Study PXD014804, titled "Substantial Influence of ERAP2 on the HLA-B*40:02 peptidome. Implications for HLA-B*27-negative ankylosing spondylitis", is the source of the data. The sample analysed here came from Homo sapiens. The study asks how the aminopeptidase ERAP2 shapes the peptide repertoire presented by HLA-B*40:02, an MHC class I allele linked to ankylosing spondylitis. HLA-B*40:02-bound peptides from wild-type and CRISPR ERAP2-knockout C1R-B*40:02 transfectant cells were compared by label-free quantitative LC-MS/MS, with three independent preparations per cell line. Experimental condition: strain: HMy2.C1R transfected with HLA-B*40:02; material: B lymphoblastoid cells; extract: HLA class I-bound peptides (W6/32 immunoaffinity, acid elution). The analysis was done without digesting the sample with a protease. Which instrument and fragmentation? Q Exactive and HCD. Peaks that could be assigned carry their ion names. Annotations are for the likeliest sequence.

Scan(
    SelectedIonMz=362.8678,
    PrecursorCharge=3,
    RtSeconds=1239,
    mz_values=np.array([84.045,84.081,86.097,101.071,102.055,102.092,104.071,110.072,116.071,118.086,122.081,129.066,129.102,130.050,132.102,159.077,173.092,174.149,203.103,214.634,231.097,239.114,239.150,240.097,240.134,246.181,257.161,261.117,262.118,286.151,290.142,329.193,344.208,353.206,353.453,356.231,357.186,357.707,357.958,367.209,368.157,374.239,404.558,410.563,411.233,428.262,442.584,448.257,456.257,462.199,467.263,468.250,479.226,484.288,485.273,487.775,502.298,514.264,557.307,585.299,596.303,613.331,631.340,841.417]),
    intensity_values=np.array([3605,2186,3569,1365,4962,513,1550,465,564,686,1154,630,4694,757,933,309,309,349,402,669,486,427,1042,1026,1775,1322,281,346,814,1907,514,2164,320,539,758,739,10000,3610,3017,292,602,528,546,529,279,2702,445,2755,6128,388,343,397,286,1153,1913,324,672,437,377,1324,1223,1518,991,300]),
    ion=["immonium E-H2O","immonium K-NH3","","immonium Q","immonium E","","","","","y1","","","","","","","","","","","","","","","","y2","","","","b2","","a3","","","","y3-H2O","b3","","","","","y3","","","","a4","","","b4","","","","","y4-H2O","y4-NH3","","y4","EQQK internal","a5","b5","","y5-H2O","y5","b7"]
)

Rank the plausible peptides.
REAVEQQKV
Confidence in the match: confident

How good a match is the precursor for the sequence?
The calculated m/z equals 362.8683; accordingly, the error equals -1.2 ppm.

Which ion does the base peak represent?
The peak at m/z 357.186 belongs to b3, i.e. the first 3 residues (REA), charge 1+.

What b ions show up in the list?
b2, b3, b4, b5 and b7.